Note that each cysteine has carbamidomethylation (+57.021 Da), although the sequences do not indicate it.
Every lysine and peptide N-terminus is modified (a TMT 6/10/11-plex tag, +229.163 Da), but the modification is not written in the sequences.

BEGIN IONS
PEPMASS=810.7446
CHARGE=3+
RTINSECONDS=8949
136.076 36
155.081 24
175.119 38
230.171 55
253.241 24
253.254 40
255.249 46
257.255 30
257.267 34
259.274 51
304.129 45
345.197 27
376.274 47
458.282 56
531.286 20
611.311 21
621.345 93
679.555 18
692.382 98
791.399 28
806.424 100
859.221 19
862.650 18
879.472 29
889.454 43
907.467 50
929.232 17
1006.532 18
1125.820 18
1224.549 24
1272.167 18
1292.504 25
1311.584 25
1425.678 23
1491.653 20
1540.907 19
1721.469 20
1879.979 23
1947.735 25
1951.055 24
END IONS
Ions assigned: {"imm. Y": 136.076, "int PG": 155.081, "y1": 175.119, "intact tag": 230.171, "b1": 345.197, "b2": 458.282, "y5": 531.286, "y6-NH3": 611.311, "b3": 621.345, "b4": 692.382, "b5": 806.424, "a6": 879.472, "b6-H2O": 889.454, "b6": 907.467, "b7": 1006.532, "y12": 1224.549, "y13": 1311.584}
ID: DLYANTVLSGGSTM(ox)FPGIADR
Confidence: 0.45
Competing matches: DLYANTVLSGGSTMYPGIADR (prob. 0.45)

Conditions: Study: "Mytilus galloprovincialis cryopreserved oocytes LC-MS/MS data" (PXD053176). Sample organism: Mytilus galloprovincialis. The sample: material: oocytes; multiplexed conditions: seawater control, DMSO 1.5 M, ethylene glycol 1.5 M, each cryoprotectant with flash freezing or monitored slow freezing; fraction: 4. The sample was digested using trypsin. Mass spectrometer: LTQ Orbitrap Elite.